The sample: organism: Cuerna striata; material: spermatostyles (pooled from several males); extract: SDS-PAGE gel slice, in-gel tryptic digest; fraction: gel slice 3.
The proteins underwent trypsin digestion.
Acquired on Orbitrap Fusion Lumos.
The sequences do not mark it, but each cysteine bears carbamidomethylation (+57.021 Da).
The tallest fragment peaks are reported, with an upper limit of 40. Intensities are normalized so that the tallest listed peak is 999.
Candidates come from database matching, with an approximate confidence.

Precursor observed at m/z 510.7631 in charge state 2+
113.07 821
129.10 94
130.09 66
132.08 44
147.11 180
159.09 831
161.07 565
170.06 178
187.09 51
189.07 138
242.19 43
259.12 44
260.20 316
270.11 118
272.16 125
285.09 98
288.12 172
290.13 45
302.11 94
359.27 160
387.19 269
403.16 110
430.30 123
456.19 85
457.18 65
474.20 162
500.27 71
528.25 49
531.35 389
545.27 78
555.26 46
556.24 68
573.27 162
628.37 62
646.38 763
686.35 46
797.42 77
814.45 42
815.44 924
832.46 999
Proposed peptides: {"GMWDTAVLK": "near certain"}
Mods: none; Calculated mass: 1019.5110 Da; Mass error: +0.6 ppm; Share of listed intensity explained: 66%; Cleavages seen: 7 of 8; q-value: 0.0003; Source protein: MICOS complex subunit MIC13 (g.11060, A0A1B6GB62); Protein positions: 154-162; Precursor neutral mass: 1019.512 Da
Identified fragments: y7 (832.46); imm W (159.09); y6 (646.38); a2 (161.07); y5 (531.35); y2 (260.20); DTAV internal (387.19); y1 (147.11); DTA internal (288.12); WDTA internal (474.20); y3 (359.27); b2 (189.07); TAV internal (272.16); y4 (430.30); DTA-H2O internal (270.11); WDT internal (403.16); WD internal (302.11); y1-H2O (129.10); y1-NH3 (130.09); y6-H2O (628.37); y2-H2O (242.19); y7-H2O (814.45)